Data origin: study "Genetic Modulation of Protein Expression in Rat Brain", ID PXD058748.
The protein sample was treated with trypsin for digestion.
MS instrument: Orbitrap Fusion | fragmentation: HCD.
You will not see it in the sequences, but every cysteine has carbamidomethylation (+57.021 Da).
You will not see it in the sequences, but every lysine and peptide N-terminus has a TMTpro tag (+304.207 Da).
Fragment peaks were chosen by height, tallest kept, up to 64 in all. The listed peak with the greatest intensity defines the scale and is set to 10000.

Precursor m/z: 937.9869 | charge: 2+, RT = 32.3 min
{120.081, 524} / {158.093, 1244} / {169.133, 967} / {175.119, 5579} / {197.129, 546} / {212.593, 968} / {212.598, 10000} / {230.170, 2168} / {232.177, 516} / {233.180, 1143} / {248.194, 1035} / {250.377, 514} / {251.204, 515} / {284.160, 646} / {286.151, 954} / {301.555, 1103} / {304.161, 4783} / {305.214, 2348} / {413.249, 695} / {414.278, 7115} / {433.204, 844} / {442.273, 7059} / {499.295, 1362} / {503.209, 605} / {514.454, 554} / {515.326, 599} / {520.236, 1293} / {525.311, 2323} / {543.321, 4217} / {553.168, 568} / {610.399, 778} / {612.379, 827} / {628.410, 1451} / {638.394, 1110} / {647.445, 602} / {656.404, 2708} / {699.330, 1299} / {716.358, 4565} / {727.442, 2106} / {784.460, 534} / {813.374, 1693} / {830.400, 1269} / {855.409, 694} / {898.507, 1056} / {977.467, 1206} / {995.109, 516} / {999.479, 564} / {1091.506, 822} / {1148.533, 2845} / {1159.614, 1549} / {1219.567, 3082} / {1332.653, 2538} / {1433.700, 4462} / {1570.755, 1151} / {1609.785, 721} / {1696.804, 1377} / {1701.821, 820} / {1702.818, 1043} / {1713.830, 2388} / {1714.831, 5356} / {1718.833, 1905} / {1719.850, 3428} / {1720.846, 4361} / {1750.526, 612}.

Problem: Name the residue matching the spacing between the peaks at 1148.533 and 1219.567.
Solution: The residue matching the gap of 71.034 is alanine (A), residue mass 71.037.

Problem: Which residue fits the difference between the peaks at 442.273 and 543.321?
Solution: The gap amounts to 101.048; the matching residue is threonine (T) at residue mass 101.048.

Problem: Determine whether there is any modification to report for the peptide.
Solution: No modifications to list.

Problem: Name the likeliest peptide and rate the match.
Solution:
#1 HTLAGNFNPVSEER, probability 0.99

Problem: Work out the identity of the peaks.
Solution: {"immonium F": 120.081, "y1-NH3": 158.093, "internal PV-CO": 169.133, "y1": 175.119, "internal PV": 197.129, "internal PVS": 284.160, "y2-H2O": 286.151, "y2": 304.161, "tag ion": 305.214, "a1": 414.278, "y3": 433.204, "b1": 442.273, "y4-NH3": 503.209, "a2": 515.326, "y4": 520.236, "b2-H2O": 525.311, "b2": 543.321, "a3": 628.410, "b3-H2O": 638.394, "b3": 656.404, "y6-NH3": 699.330, "y6": 716.358, "b4": 727.442, "b5": 784.460, "y7-NH3": 813.374, "y7": 830.400, "b6": 898.507, "y8": 977.467, "y9": 1091.506, "y10": 1148.533, "b8": 1159.614, "y11": 1219.567, "y12": 1332.653, "y13": 1433.700}

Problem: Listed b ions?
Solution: b1, b2, b3, b4, b5, b6 and b8.

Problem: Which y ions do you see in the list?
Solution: y1, y2, y3, y4, y6, y7, y8, y9, y10, y11, y12 and y13.

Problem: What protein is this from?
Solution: Cation-dependent mannose-6-phosphate receptor (M6pr, Q6AY20), residues 149 to 162; the same sequence is also encoded elsewhere (other genes: 1).